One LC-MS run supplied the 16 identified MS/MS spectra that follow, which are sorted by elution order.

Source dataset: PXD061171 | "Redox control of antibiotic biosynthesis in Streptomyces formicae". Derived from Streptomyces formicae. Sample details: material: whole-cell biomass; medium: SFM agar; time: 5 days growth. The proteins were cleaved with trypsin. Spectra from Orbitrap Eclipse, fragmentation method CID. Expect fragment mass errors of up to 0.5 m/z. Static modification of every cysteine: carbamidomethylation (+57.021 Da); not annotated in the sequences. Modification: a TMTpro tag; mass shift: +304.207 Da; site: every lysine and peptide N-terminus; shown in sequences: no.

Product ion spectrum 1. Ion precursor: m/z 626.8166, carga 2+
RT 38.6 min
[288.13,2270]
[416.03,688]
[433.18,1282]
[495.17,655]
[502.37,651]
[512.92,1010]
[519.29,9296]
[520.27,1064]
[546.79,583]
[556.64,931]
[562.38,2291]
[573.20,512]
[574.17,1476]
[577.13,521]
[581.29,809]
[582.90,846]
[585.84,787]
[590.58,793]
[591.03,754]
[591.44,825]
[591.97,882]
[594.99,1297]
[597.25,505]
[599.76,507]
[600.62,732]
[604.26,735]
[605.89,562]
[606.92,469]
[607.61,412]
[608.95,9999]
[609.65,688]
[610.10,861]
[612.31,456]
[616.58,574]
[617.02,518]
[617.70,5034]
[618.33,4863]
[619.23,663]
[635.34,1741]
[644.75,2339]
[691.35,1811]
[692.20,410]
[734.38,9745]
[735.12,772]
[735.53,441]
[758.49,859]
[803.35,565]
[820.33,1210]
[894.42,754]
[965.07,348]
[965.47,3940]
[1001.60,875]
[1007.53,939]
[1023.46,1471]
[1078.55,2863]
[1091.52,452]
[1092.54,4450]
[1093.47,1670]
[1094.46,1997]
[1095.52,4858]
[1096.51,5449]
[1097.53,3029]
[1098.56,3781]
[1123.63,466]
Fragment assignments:
m/z 519.29: y4
m/z 691.35: y6 +GD
m/z 820.33: y7 +E
m/z 433.18: b1 +Q
m/z 562.38: b2 +E
m/z 734.38: b4 +GD
m/z 894.42: b5 +C
m/z 1007.53: b6 +L
m/z 1078.55: b7 +A
m/z 803.35: y7-NH3
m/z 591.44: a3
m/z 617.70: p-H2O 2+
m/z 520.27: y4 isotope
m/z 692.20: y6 isotope
Call: QEGDCLAR (prob. 0.99)

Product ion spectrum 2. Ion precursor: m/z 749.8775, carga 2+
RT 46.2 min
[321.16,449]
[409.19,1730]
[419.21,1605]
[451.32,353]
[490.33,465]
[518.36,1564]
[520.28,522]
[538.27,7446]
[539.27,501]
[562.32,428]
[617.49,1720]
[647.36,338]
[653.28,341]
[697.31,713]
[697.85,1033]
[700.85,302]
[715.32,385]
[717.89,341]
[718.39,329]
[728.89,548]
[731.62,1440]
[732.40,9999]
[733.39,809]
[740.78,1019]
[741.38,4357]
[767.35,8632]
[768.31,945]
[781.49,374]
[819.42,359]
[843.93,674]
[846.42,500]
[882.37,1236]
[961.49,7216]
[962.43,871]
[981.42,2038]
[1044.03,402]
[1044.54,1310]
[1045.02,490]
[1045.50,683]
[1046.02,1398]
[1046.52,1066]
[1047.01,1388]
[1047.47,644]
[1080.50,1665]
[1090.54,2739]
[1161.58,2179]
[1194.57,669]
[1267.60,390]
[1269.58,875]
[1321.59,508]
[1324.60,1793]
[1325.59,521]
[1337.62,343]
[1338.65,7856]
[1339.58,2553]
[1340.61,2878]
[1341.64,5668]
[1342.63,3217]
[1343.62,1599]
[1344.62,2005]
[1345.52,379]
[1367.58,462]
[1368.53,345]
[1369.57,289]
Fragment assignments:
m/z 409.19: y3 +AYR
m/z 538.27: y4 +E
m/z 653.28: y5 +D
m/z 767.35: y6 +N
m/z 882.37: y7 +D
m/z 981.42: y8 +V
m/z 1080.50: y9 +V
m/z 419.21: b1 +N
m/z 518.36: b2 +V
m/z 617.49: b3 +V
m/z 732.40: b4 +D
m/z 846.42: b5 +N
m/z 961.49: b6 +D
m/z 1090.54: b7 +E
m/z 1161.58: b8 +A
m/z 1324.60: b9 +Y
m/z 321.16: y2-NH3
m/z 520.28: y4-H2O
m/z 715.32: b4-NH3
m/z 490.33: a2
m/z 740.78: p-H2O 2+
m/z 539.27: y4 isotope
m/z 733.39: b4 isotope
m/z 768.31: y6 isotope
m/z 962.43: b6 isotope
m/z 1325.59: b9 isotope
Call: NVVDNDEAYR (prob. 0.99)

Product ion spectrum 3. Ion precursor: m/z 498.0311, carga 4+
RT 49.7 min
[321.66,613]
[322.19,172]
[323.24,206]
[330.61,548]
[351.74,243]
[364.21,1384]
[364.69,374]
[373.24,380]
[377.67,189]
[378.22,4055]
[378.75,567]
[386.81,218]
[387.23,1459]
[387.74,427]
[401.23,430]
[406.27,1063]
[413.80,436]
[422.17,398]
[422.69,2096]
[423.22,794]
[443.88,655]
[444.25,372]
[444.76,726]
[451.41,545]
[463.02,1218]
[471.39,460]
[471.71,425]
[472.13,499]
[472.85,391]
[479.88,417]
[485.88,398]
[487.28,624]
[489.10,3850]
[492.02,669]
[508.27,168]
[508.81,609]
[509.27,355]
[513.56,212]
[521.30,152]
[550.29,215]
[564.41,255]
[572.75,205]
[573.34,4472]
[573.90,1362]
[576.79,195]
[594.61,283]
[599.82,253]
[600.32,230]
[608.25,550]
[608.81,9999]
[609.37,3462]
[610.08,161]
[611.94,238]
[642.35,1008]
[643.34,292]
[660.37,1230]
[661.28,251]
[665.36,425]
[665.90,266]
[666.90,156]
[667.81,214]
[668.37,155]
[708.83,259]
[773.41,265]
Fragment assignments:
m/z 451.41: y1 +K
m/z 608.81: y8 2+
m/z 406.27: y8 3+
m/z 660.37: b5
m/z 773.41: b6 +I
m/z 387.23: b6 2+
m/z 422.69: b7 2+ +A
m/z 642.35: b5-H2O
m/z 573.34: b4 or y7 2+
m/z 643.34: b5-H2O isotope
m/z 661.28: b5 isotope
Call: GGPGSIAEQSVNHK (prob. 0.99)

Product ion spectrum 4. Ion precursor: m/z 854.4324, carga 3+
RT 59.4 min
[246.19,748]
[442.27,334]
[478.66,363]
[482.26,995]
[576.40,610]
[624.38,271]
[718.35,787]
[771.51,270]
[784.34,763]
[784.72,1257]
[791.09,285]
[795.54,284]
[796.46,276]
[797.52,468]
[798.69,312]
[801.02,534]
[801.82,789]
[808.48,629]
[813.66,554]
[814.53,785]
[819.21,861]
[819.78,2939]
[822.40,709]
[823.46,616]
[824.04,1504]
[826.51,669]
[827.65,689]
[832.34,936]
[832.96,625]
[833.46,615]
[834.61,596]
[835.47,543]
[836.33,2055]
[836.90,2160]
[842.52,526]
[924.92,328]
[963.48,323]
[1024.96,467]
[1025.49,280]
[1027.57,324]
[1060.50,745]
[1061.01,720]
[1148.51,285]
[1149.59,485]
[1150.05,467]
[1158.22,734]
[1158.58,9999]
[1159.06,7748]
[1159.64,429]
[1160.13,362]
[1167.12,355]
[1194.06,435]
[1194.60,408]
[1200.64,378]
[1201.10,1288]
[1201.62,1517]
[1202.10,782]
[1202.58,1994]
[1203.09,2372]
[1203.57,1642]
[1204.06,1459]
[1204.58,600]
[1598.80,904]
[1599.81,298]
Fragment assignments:
m/z 246.19: y2 +AR
m/z 963.48: y7
m/z 482.26: y7 2+
m/z 924.92: y17 2+
m/z 1024.96: y19 2+ +AE
m/z 442.27: b1 +H
m/z 814.53: b5
m/z 1027.57: b8 +AAA
m/z 1598.80: b14
m/z 1158.58: b19 2+
m/z 1194.06: b20 2+ +A
m/z 1148.51: y9-NH3
m/z 1599.81: b14 isotope
Call: HAAETAAAAQGLSDRPWYDAR (prob. 0.90)

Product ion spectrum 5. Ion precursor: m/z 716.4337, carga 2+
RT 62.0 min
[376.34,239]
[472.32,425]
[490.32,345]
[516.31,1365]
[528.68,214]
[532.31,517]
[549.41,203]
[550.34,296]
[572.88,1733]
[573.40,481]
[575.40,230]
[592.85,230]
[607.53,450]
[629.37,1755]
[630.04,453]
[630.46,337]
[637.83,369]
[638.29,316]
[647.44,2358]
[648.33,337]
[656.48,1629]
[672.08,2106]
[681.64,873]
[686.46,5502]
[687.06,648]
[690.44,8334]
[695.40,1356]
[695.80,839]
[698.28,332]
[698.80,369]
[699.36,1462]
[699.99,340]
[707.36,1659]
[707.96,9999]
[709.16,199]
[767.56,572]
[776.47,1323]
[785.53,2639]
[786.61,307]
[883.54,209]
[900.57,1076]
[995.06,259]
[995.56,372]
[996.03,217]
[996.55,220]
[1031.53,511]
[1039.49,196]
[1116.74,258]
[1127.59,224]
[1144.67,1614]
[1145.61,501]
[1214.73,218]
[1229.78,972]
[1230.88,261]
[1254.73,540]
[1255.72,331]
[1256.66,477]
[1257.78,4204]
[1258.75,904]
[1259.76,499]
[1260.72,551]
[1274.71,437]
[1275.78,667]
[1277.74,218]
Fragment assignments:
m/z 472.32: y4
m/z 656.48: y6 +AL
m/z 785.53: y7 +E
m/z 900.57: y8 +D
m/z 376.34: b1 +A
m/z 532.31: b2 +R
m/z 647.44: b3 +D
m/z 776.47: b4 +E
m/z 1031.53: b7 +ALA
m/z 516.31: b7 2+
m/z 1144.67: b8 +I
m/z 572.88: b8 2+
m/z 1257.78: b9 +I
m/z 767.56: y7-H2O
m/z 883.54: y8-NH3
m/z 629.37: b3-H2O
m/z 1127.59: b8-NH3
m/z 1116.74: a8
m/z 1229.78: a9
m/z 707.36: p-H2O 2+
m/z 648.33: b3 isotope
m/z 786.61: y7 isotope
m/z 1145.61: b8 isotope
m/z 1258.75: b9 isotope
Call: ARDEALAIIR (prob. 0.99)

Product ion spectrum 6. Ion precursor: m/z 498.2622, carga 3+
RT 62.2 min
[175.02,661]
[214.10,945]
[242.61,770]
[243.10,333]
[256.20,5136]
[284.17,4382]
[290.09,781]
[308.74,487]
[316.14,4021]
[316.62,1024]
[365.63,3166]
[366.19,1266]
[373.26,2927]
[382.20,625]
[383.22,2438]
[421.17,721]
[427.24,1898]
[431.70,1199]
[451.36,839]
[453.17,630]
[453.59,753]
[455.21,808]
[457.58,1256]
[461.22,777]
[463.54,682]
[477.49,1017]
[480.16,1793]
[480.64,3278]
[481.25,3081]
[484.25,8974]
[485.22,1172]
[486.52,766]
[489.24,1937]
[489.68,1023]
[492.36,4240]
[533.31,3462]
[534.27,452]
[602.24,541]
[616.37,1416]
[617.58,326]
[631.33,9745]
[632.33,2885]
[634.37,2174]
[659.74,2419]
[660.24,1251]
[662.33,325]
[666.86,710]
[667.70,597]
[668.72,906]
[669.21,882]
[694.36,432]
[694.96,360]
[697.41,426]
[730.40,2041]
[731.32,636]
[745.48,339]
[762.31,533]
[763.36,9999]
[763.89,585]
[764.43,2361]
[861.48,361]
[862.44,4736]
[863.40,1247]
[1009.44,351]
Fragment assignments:
m/z 175.02: y1 +R
m/z 290.09: y2 +D
m/z 427.24: y3 +H
m/z 214.10: y3 2+
m/z 484.25: y4 +G
m/z 242.61: y4 2+
m/z 631.33: y5 +F
m/z 316.14: y5 2+
m/z 730.40: y6 +V
m/z 365.63: y6 2+
m/z 480.64: y8 2+ +TE
m/z 533.31: b2 +LD
m/z 634.37: b3 +T
m/z 763.36: b4 +E
m/z 862.44: b5 +V
m/z 431.70: b5 2+
m/z 1009.44: b6 +F
m/z 602.24: b8 2+ +GH
m/z 659.74: b9 2+ +D
m/z 421.17: y7-H2O 2+
m/z 616.37: b3-H2O
m/z 745.48: b4-H2O
m/z 492.36: p-H2O 3+
m/z 485.22: y4 isotope
m/z 534.27: b2 isotope
m/z 632.33: y5 isotope
m/z 731.32: y6 isotope
m/z 863.40: b5 isotope
Call: LDTEVFGHDR (prob. 0.99)

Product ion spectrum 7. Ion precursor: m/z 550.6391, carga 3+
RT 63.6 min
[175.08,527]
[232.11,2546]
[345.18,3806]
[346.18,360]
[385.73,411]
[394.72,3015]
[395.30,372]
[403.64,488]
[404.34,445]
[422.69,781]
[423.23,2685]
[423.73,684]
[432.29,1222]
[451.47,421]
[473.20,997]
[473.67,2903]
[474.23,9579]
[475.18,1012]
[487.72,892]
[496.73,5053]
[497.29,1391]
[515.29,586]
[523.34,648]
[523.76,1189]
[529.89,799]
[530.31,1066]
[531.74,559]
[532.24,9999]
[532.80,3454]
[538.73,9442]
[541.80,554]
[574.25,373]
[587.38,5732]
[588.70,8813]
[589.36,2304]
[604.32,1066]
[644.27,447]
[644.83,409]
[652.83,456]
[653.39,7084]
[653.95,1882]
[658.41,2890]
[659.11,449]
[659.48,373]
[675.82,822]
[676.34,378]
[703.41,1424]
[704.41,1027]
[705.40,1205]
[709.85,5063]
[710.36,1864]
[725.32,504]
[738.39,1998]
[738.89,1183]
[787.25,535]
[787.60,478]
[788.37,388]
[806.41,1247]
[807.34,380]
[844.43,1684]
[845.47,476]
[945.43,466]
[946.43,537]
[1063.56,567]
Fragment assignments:
m/z 175.08: y1 +R
m/z 232.11: y2 +G
m/z 345.18: y3 +I
m/z 474.23: y4 +E
m/z 587.38: y5 +L
m/z 658.41: y6 +A
m/z 844.43: y8 +GE
m/z 422.69: y8 2+
m/z 945.43: y9 +T
m/z 473.67: y9 2+
m/z 404.34: b1 +V
m/z 604.32: b3 +AE
m/z 705.40: b4 +T
m/z 806.41: b5 +T
m/z 432.29: b6 2+ +G
m/z 496.73: b7 2+ +E
m/z 1063.56: b8 +A
m/z 532.24: b8 2+
m/z 653.39: b10 2+ +LE
m/z 709.85: b11 2+ +I
m/z 738.39: b12 2+ +G
m/z 487.72: b7-H2O 2+
m/z 523.34: b8-H2O 2+
m/z 644.27: b10-H2O 2+
m/z 588.70: b9 2+ or y11 2+
m/z 475.18: y4 isotope
m/z 807.34: b5 isotope
Call: VAETTGEALEIGR (prob. 0.99)

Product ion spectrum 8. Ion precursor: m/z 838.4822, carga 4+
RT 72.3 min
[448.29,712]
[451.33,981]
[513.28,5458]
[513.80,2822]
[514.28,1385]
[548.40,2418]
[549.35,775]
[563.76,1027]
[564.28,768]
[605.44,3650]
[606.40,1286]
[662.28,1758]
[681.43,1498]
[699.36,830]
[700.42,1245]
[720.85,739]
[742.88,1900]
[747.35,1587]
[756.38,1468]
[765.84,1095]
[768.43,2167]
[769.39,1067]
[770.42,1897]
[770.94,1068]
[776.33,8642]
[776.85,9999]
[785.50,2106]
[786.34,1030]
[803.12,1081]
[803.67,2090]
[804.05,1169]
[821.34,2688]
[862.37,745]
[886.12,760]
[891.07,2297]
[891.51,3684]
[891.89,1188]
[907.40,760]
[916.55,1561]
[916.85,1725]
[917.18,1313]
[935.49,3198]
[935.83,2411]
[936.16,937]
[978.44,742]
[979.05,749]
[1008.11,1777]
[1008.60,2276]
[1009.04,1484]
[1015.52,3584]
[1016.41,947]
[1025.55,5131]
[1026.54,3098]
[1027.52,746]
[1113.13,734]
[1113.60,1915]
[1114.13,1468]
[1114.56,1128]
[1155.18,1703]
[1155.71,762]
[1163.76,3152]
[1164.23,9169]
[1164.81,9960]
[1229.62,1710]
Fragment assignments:
m/z 451.33: y1 +K
m/z 548.40: y2 +P
m/z 605.44: y3 +G
m/z 768.43: y4 +Y
m/z 1025.55: y6 +PC
m/z 513.28: y6 2+
m/z 1008.11: b13 2+
m/z 1113.60: b15 2+ +PL
m/z 1163.76: b16 2+ +T
m/z 776.33: b16 3+
m/z 935.49: b20 3+
m/z 549.35: y2 isotope
m/z 606.40: y3 isotope
m/z 769.39: y4 isotope
m/z 1026.54: y6 isotope
Call: LPAKPTRPYVPGEPLTPCYGPK (prob. 0.90)

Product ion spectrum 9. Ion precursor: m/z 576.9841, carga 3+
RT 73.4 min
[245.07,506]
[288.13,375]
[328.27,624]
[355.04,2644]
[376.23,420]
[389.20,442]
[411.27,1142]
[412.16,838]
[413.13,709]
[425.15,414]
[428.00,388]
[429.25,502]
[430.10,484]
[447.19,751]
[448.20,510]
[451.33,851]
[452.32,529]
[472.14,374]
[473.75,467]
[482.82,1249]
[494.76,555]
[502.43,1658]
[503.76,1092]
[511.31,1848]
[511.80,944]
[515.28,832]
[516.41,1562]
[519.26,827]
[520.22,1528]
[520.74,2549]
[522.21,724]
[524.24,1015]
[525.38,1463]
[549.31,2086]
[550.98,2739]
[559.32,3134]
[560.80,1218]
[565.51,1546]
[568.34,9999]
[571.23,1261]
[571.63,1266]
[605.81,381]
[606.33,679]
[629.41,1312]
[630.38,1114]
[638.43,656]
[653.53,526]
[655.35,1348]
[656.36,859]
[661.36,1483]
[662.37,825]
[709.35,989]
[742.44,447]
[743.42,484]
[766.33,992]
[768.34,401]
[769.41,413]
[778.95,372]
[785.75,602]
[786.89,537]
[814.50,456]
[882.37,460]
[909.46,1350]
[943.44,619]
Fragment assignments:
m/z 389.20: y3 +LTR
m/z 655.35: y5 +HE
m/z 768.34: y6 +L
m/z 882.37: y7 +N
m/z 605.81: y10 2+ +AAW
m/z 519.26: b2 +VD
m/z 661.36: b4 +AA
m/z 571.23: p-H2O 3+
m/z 662.37: b4 isotope
Call: VDAAWNLHELTR (prob. 0.90)

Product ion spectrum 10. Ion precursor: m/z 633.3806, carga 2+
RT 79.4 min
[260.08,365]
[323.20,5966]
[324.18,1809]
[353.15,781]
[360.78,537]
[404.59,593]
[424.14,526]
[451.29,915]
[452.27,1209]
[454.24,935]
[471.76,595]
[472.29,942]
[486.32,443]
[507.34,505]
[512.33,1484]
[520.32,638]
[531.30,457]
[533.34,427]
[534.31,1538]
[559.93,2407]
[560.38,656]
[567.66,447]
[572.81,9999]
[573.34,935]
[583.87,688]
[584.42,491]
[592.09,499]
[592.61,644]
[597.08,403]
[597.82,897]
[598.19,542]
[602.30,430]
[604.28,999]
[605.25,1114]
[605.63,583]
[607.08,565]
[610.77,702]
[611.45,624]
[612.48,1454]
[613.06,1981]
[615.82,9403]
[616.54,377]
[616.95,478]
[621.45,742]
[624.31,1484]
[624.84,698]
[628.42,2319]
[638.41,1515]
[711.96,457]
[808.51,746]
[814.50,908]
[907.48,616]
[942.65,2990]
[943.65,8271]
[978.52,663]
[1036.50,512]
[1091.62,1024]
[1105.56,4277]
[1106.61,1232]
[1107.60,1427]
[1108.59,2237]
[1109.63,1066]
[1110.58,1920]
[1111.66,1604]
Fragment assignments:
m/z 628.42: y6
m/z 814.50: y8 +AD
m/z 452.27: b1 +F
m/z 638.41: b3 +AD
m/z 808.51: b5 +AV
m/z 907.48: b6 +V
m/z 978.52: b7 +A
m/z 1091.62: b8 +L
m/z 611.45: y6-NH3
m/z 424.14: a1
m/z 624.31: p-H2O 2+
Call: FADAVVALR (prob. 0.90)

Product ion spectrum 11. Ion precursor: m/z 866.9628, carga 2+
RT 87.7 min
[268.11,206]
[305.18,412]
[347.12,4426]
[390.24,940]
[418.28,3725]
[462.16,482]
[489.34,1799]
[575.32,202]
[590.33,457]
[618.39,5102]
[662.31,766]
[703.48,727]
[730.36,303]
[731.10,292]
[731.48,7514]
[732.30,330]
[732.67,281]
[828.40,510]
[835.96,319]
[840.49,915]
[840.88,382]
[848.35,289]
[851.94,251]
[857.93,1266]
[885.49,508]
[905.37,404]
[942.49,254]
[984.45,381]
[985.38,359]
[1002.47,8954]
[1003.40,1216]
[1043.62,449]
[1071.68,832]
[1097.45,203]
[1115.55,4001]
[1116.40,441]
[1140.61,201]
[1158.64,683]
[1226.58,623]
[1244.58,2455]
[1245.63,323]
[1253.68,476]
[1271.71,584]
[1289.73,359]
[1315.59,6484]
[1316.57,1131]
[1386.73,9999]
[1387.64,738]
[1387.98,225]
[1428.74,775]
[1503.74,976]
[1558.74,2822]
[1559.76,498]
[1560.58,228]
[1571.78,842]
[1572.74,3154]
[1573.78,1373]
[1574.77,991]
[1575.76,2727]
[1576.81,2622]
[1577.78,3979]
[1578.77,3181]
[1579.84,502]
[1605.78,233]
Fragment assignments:
m/z 347.12: y3 +GDR
m/z 462.16: y4 +D
m/z 575.32: y5 +L
m/z 662.31: y6 +S
m/z 848.35: y7 +W
m/z 905.37: y8 +G
m/z 1002.47: y9 +P
m/z 1115.55: y10 +L
m/z 1244.58: y11 +E
m/z 1315.59: y12 +A
m/z 418.28: b1 +L
m/z 489.34: b2 +A
m/z 618.39: b3 +E
m/z 731.48: b4 +L
m/z 828.40: b5 +P
m/z 885.49: b6 +G
m/z 1071.68: b7 +W
m/z 1158.64: b8 +S
m/z 1271.71: b9 +L
m/z 1386.73: b10 +D
m/z 1558.74: b12 +GD
m/z 984.45: y9-H2O
m/z 1097.45: y10-H2O
m/z 1226.58: y11-H2O
m/z 1140.61: b8-H2O
m/z 1253.68: b9-H2O
m/z 390.24: a1
m/z 590.33: a3
m/z 703.48: a4
m/z 1043.62: a7
m/z 857.93: p-H2O 2+
m/z 732.30: b4 isotope
m/z 1003.40: y9 isotope
m/z 1116.40: y10 isotope
m/z 1245.63: y11 isotope
m/z 1316.57: y12 isotope
m/z 1387.64: b10 isotope
m/z 1559.76: b12 isotope
Call: LAELPGWSLDGDR (prob. 0.99)

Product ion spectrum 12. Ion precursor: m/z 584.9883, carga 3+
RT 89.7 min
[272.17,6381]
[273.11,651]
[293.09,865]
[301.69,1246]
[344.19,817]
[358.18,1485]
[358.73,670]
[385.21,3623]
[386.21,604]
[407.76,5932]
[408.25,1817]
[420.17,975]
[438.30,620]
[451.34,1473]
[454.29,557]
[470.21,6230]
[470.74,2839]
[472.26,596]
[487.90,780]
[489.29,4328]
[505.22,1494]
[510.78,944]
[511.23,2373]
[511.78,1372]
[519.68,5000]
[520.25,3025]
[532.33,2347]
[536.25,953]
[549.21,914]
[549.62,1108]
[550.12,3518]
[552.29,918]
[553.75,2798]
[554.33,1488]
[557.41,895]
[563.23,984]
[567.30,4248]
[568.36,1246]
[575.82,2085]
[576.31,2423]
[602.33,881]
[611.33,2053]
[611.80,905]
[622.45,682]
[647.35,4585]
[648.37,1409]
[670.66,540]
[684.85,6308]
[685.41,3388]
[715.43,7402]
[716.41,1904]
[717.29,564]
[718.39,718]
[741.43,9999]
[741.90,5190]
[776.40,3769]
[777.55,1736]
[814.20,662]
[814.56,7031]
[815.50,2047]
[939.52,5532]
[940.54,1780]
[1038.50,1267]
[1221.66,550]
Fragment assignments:
m/z 272.17: y2 +PR
m/z 385.21: y3 +L
m/z 532.33: y4 +F
m/z 647.35: y5 +D
m/z 776.40: y6 +E
m/z 939.52: y7 +Y
m/z 470.21: y7 2+
m/z 1038.50: y8 +V
m/z 519.68: y8 2+
m/z 576.31: y9 2+ +I
m/z 505.22: b2 +AE
m/z 602.33: b3 +P
m/z 301.69: b3 2+
m/z 715.43: b4 +I
m/z 358.18: b4 2+
m/z 814.56: b5 +V
m/z 489.29: b6 2+ +Y
m/z 553.75: b7 2+ +E
m/z 1221.66: b8 +D
m/z 611.33: b8 2+
m/z 684.85: b9 2+ +F
m/z 741.43: b10 2+ +L
m/z 510.78: y8-H2O 2+
m/z 386.21: y3 isotope
m/z 648.37: y5 isotope
m/z 716.41: b4 isotope
m/z 777.55: y6 isotope
m/z 815.50: b5 isotope
m/z 940.54: y7 isotope
Call: AEPIVYEDFLPR (prob. 0.99)

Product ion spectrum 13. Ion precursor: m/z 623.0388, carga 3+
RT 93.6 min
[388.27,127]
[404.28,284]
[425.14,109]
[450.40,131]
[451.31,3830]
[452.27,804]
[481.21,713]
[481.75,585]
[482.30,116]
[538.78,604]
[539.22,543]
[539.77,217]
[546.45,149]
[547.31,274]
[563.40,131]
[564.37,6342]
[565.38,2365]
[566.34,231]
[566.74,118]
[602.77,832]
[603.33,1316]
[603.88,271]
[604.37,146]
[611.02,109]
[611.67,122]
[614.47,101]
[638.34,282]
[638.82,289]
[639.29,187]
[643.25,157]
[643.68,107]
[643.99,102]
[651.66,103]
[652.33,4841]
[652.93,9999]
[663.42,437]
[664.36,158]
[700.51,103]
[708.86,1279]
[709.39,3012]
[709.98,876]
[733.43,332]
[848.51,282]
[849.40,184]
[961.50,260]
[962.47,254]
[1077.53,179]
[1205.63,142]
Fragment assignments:
m/z 451.31: y1 +K
m/z 564.37: y2 +L
m/z 663.42: y3 +V
m/z 404.28: b1 +V
m/z 733.43: b4 +SLE
m/z 848.51: b5 +D
m/z 961.50: b6 +L
m/z 481.21: b6 2+
m/z 538.78: b7 2+ +D
m/z 602.77: b8 2+ +Q
m/z 652.33: b9 2+ +V
m/z 709.39: b10 2+ +L
m/z 547.31: y2-NH3
m/z 452.27: y1 isotope
m/z 565.38: y2 isotope
m/z 664.36: y3 isotope
m/z 849.40: b5 isotope
Call: VSLEDLDQVLK (prob. 0.99)

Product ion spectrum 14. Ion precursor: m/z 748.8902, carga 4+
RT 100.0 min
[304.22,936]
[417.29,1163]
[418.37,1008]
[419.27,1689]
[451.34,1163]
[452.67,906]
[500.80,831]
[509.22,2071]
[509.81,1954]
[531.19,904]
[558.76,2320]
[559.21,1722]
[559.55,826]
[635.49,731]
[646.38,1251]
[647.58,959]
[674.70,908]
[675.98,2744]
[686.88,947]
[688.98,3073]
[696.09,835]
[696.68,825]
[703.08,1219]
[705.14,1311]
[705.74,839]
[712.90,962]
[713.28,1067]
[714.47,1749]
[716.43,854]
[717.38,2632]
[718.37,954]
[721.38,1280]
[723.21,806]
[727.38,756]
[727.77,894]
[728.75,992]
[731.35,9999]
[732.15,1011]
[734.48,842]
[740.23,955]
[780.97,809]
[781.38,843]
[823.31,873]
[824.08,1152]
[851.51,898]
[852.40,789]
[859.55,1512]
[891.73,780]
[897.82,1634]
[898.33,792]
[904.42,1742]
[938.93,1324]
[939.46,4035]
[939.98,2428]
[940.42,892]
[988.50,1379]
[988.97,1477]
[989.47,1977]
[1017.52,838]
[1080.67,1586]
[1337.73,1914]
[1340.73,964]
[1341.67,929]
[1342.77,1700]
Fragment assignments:
m/z 304.22: y2 +ER
m/z 417.29: y3 +L
m/z 716.43: y5 +WL
m/z 823.31: y16 2+
m/z 939.46: y18 2+ +CA
m/z 988.97: y19 2+ +V
m/z 904.42: b6
m/z 1017.52: b7 +L
m/z 731.35: b12 2+
m/z 780.97: b13 2+ +V
m/z 898.33: y7-H2O
Call: VVDDGNLVCAGGVSSGIDGSLWLLER (prob. 0.90)

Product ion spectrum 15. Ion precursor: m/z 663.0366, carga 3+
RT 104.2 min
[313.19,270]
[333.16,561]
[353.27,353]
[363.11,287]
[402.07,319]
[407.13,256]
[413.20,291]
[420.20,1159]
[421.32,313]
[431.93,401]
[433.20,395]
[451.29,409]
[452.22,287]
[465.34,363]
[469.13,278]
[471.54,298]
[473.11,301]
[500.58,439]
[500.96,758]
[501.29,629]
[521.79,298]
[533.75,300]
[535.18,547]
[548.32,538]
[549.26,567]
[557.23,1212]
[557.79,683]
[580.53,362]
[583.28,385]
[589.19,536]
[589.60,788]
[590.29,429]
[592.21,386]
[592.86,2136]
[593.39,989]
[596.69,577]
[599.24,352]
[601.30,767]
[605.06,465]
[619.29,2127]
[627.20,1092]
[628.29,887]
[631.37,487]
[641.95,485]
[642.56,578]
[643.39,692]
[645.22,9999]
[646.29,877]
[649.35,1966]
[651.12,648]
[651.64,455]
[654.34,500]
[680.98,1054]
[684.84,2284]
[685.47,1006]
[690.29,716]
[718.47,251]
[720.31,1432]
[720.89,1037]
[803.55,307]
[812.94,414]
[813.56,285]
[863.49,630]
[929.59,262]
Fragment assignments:
m/z 363.11: y3 +TSR
m/z 420.20: y4 +G
m/z 619.29: y6 +AQ
m/z 690.29: y7 +A
m/z 803.55: y8 +L
m/z 929.59: b6
m/z 557.23: b8 2+ +IA
m/z 592.86: b9 2+ +A
m/z 649.35: b10 2+ +L
m/z 684.84: b11 2+ +A
m/z 720.31: b12 2+ +A
m/z 421.32: y4 isotope
Call: GGFSYLIAALAAQGTSR (prob. 0.90)

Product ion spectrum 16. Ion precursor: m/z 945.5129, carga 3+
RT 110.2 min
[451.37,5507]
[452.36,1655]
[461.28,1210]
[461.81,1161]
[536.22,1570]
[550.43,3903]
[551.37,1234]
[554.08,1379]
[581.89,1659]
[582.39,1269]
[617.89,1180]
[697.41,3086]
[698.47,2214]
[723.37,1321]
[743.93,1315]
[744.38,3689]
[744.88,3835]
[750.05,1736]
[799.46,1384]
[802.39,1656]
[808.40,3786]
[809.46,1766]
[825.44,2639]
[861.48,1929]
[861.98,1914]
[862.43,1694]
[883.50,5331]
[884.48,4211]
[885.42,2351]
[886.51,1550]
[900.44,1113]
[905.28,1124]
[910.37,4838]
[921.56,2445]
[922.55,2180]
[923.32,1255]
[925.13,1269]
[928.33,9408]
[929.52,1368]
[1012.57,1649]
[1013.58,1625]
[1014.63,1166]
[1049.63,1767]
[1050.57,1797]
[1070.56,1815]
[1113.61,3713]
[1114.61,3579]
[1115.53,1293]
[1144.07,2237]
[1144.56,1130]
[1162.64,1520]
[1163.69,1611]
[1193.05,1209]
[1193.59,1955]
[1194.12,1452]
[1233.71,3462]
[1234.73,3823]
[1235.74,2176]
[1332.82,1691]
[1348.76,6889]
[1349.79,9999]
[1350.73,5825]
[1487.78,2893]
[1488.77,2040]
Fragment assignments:
m/z 451.37: y1 +K
m/z 550.43: y2 +V
m/z 697.41: y3 +M(ox)
m/z 883.50: y4 +W
m/z 1012.57: y5 +E
m/z 1113.61: y6 +T
m/z 744.38: y9 2+ +PYL
m/z 1070.56: y15 2+
m/z 1144.07: y16 2+ +F
m/z 808.40: b5
m/z 921.56: b6 +L
m/z 1049.63: b7 +Q
m/z 1162.64: b8 +L
m/z 1233.71: b9 +A
m/z 1348.76: b10 +D
m/z 723.37: b11 2+ +P
m/z 861.48: b13 2+ +YL
m/z 452.36: y1 isotope
m/z 551.37: y2 isotope
m/z 809.46: b5 isotope
Call: ADGFILQLADPYLTEWM(ox)VK (prob. 0.99)